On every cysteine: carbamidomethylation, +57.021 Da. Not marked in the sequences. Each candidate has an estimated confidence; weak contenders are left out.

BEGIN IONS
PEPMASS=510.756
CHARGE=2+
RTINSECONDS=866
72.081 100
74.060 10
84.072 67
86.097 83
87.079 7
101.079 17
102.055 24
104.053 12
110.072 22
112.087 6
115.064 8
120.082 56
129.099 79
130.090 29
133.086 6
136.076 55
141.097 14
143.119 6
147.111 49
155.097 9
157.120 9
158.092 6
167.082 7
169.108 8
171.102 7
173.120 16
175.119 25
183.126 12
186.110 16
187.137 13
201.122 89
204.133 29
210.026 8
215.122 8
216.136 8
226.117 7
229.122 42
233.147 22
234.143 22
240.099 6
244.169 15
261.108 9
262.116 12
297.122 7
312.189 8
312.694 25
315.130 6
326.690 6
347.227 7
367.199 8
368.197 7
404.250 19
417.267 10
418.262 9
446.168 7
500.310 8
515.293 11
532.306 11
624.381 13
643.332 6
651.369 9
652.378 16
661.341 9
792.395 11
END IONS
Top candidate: VEMEQGLSK
Confidence: 99%
Other possibilities: none
Modified residues: none; Molecular formula: C42H73N11O16S; Theoretical neutral mass: 1019.4957 Da; Matched intensity: 40%; Cleavages seen: 7 of 8; From protein: Hexokinase-2 (Hk2, O08528); Residues: 493-501; Organism: Mus musculus
Marked peaks: y1 = 147.111 | y2 = 234.143 | y3 = 347.227 | y4 = 404.250 | y5 = 532.306 | y6 = 661.341 | y7 = 792.395 | b2 = 229.122 | y2-H2O = 216.136 | y6-H2O = 643.332 | a2 = 201.122 | internal EQG = 315.130 | internal MEQG = 446.168 | Imm-V = 72.081 | Imm-L/I = 86.097 | Imm-E = 102.055 | Imm-M = 104.053

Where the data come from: This one is from Mus musculus. Experimental condition: strain: C57BL/6J; material: retina; extract: global proteome (no glycan enrichment). Enzymatic digestion was performed using trypsin. Mass spectrometer used: LTQ Orbitrap Velos.